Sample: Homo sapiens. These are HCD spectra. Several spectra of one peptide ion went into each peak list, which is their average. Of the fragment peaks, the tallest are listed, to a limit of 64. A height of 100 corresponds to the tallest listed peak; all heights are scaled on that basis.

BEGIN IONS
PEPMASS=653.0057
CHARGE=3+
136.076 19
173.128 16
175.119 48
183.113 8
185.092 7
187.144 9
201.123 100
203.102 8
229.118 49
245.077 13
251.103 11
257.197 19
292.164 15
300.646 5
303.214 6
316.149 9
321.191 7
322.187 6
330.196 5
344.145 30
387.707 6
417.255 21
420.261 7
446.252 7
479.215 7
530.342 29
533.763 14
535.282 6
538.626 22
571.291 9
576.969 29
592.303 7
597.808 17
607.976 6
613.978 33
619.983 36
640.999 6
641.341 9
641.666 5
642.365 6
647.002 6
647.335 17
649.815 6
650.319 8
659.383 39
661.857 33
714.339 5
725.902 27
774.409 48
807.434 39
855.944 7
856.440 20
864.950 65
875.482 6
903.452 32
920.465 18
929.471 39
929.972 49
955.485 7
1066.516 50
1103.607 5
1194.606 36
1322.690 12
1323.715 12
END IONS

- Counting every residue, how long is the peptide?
  It has 15 residues.

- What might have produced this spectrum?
  VEDYKKKYEDEINKR
Assignment confidence: 99%

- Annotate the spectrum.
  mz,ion
201.123,a2
864.950,y13²⁺
1066.516,y8
929.972,y14²⁺ M+1
229.118,b2
774.409,y6
175.119,y1
807.434,y12²⁺
659.383,y5
929.471,y14²⁺
619.983,y14³⁺
1194.606,y9
661.857,y10²⁺
903.452,y7
344.145,b3
576.969,y13³⁺
530.342,y4
725.902,y11²⁺
538.626,y12³⁺
417.255,y3
856.440,y13-NH3²⁺
136.076,Imm-Y
257.197,KK internal
920.465,y14-H2O²⁺
597.808,y9²⁺
647.335,p-NH3³⁺
292.164,YK internal
533.763,y8²⁺
245.077,ED internal
316.149,a3
650.319,b10²⁺ M+1
855.944,y13-H2O²⁺
321.191,y5-H2O²⁺
592.303,b9²⁺
420.261,YKK internal
446.252,b7²⁺
535.282,DYKK internal
387.707,y6²⁺
303.214,y2
647.002,p-H2O³⁺
649.815,b10²⁺
330.196,y5²⁺
714.339,b11²⁺